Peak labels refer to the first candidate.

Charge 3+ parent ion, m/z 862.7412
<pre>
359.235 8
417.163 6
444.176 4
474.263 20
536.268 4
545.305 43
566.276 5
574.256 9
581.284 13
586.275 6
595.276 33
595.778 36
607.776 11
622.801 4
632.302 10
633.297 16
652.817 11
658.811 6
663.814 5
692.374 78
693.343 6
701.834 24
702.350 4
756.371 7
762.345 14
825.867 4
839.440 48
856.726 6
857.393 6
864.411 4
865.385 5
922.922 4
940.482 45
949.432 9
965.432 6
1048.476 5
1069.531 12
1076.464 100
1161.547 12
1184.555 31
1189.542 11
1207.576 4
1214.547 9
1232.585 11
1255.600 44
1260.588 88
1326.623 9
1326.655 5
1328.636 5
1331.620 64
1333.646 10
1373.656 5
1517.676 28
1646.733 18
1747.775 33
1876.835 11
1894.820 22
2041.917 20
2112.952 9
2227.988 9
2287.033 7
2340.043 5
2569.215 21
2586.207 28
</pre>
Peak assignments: 359.235 y_3 +LAR, 474.263 y_4 +D, 545.305 y_5 +A, 692.374 y_6 +F, 839.440 y_7 +F, 940.482 y_8 +T, 1069.531 y_9 +E, 1184.555 y_10 +D, 1255.600 y_11 +A, 1326.623 y_12 +A, 663.814 y_12 2+, 633.297 b_5, 762.345 b_6 +E, 1076.464 b_9 +GEQ, 1189.542 b_10 +L, 595.276 b_10 2+, 1260.588 b_11 +A, 1331.620 b_12 +A, 701.834 b_13 2+ +A, 1517.676 b_14 +D, 1646.733 b_15 +E, 1747.775 b_16 +T, 1894.820 b_17 +F, 2041.917 b_18 +F, 2112.952 b_19 +A, 2227.988 b_20 +D, 586.275 b_10-H2O 2+, 865.385 b_16-H2O 2+, 1876.835 b_17-H2O, 1048.476 b_19-NH3 2+, 1161.547 a_10, 1232.585 a_11, 856.726 p-H2O 3+, 2586.207 p, 417.163 internal ADET, 595.778 b_10 2+ 13C
Putative peptide: FDRDVEGEQLAAADETFFADLAR
Reliability: 99%
Also possible: -
Modified residues: none
Monoisotopic mass: 2585.2034 Da
Precursor error: -0.6 ppm
From protein: Transcription antitermination protein NusB (nusB, B8H535)
Precursor neutral mass: 2585.202 Da
Order taken from the database: F1-V5, G7-Q9, L21-R23

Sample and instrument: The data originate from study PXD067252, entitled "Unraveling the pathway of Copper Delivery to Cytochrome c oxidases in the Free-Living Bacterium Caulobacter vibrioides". The analysed material came from Caulobacter vibrioides NA1000. Sample conditions: strain: NA1000; material: whole cells. The digest was prepared with trypsin. Acquisition was done on timsTOF Pro.